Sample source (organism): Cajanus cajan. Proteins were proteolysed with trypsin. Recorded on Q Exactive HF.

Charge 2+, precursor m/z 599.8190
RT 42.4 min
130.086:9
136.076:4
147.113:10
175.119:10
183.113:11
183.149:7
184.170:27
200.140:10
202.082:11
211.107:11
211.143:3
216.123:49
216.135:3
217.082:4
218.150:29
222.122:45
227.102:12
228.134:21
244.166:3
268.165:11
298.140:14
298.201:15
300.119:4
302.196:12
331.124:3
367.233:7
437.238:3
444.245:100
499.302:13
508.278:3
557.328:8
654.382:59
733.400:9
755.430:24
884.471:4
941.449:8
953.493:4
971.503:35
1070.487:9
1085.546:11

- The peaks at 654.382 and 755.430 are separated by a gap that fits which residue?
  A gap of 101.048 fits threonine (T), residue mass 101.048.

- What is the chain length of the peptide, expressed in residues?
  A total of 11 residues.

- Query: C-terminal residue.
  Lysine (K).

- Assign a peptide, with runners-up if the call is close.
  INSETPLPEAK, 99%

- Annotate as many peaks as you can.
  130.086	y1-NH3
147.113	y1
183.149	PL-CO internal
200.140	a2
202.082	NS internal
211.107	b2-NH3
211.143	PL internal
217.082	SE internal
218.150	y2
227.102	PE internal
228.134	b2
298.140	b3-NH3
331.124	NSE internal
437.238	PLPE internal
444.245	y4
508.278	PLPEA internal
557.328	y5
654.382	y6
755.430	y7
884.471	y8
953.493	y9-H2O
971.503	y9
1085.546	y10

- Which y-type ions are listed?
  y1, y2, y4, y5, y6, y7, y8, y9 and y10.

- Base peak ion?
  m/z 444.245: y4, the last 4 residues (PEAK), charge 1+.

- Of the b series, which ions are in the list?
  b2.